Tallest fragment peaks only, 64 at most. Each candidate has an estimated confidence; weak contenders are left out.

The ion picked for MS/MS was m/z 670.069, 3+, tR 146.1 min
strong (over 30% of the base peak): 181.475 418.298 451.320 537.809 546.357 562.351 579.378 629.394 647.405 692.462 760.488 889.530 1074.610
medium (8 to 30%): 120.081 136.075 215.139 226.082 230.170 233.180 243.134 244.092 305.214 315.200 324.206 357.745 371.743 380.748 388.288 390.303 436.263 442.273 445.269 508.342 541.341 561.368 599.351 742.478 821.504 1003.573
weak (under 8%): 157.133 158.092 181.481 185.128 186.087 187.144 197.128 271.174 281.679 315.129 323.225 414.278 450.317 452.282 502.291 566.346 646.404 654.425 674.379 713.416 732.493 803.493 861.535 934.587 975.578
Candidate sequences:
* [TMTpro]-IQTLENALELQK[TMTpro] (prob. 0.99)
Modifications: a TMTpro tag on the N-terminus and a TMTpro tag on K12 | Formula: C77[13C]14H156N18[15N]4O27 | Calculated monoisotopic mass: 2007.1861 Da | Intensity explained: 66% | Bonds covered: 11 of 11 | Measured neutral mass: 2007.185 Da | Order not fixed by the main ion series: none
Fragment matches:
- internal-AL-CO, 157.133
- internal-NA-CO, 158.092
- internal-AL, 185.128
- internal-NA, 186.087
- internal-TL-CO, 187.144
- internal-TL-H2O, 197.128
- internal-TL, 215.139
- internal-EN-H2O, 226.082
- internal-LE, 243.134
- internal-EN, 244.092
- y2-NH3^2, 281.679
- intact tag, 305.214
- internal-ENA, 315.129
- a1, 390.303
- b1, 418.298
- y1, 451.320
- b2, 546.357
- y2-H2O, 561.368
- y2-NH3, 562.351
- y2, 579.378
- b3-H2O, 629.394
- b3, 647.405
- y3, 692.462
- a4, 732.493
- b4-H2O, 742.478
- b4, 760.488
- y4-H2O, 803.493
- y4, 821.504
- a5, 861.535
- b5, 889.530
- y5, 934.587
- a6, 975.578
- b6, 1003.573
- b7, 1074.610

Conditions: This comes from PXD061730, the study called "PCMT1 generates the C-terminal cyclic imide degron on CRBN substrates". The study's record names Homo sapiens and Mus musculus. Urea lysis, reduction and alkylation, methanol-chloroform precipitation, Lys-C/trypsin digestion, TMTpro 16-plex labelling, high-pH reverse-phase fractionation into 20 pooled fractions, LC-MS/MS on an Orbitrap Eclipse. Recorded for this sample: run type: fraction series; material: hippocampus; tmt channels: wild type and Crbn knockout mice (4 each); fraction: 14. Digestion enzyme: trypsin. Acquired on Orbitrap Eclipse with HCD.